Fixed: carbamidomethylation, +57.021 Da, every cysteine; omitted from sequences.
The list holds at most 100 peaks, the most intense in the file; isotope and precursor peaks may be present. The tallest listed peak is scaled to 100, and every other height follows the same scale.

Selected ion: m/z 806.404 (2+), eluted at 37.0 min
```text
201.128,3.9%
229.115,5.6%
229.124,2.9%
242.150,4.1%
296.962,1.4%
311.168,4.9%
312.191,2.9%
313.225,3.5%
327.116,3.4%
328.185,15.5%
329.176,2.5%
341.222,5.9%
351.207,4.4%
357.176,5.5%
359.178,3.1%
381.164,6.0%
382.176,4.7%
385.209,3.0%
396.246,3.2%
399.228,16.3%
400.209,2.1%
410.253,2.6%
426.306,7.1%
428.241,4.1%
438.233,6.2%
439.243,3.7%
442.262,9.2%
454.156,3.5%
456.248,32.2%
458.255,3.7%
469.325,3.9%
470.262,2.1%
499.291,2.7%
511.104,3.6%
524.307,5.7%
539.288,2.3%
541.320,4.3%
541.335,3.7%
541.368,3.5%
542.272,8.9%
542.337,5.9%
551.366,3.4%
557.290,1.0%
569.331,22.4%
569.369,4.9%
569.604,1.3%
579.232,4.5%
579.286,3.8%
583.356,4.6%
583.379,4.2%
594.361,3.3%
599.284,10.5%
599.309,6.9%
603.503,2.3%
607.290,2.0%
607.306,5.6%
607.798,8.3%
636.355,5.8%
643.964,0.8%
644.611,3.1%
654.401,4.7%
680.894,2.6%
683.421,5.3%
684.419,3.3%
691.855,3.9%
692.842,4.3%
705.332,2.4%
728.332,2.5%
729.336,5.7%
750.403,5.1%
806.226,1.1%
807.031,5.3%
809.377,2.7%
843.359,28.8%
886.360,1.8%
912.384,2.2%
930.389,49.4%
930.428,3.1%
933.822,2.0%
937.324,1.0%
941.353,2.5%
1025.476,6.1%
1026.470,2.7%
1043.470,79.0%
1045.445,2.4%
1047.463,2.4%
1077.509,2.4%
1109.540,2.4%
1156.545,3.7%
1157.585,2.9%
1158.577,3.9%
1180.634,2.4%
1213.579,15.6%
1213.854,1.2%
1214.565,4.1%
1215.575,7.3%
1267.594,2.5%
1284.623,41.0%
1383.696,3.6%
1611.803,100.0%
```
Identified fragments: 542.272 = y4; 599.284 = y5; 728.332 = y6; 843.359 = y7; 930.389 = y8; 1043.470 = y9; 1156.545 = y10; 1213.579 = y11; 607.290 = y11(2+); 1284.623 = y12; 1383.696 = y13; 229.115 = b2; 328.185 = b3; 399.228 = b4; 456.248 = b5; 569.331 = b6; 912.384 = y8-18; 1025.476 = y9-18; 1267.594 = y12-17; 438.233 = b5-18; 541.335 = a6; 1611.803 = precursor; 242.150 = internal AGI
Peptide matches:
1. DLVAGILSDEGHETR, high, 99%
Molecular formula: C67H110N20O26
Share of listed intensity explained: 62%
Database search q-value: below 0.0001
From protein: NtrX, nitrogen regulation protein NtrX (ntrX, Q57D23)
Position in protein: 16-30
Measured neutral mass: 1610.793 Da

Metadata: Sampled organism(s): Brucella abortus. Proteolysis: trypsin. The spectra were recorded on timsTOF Pro.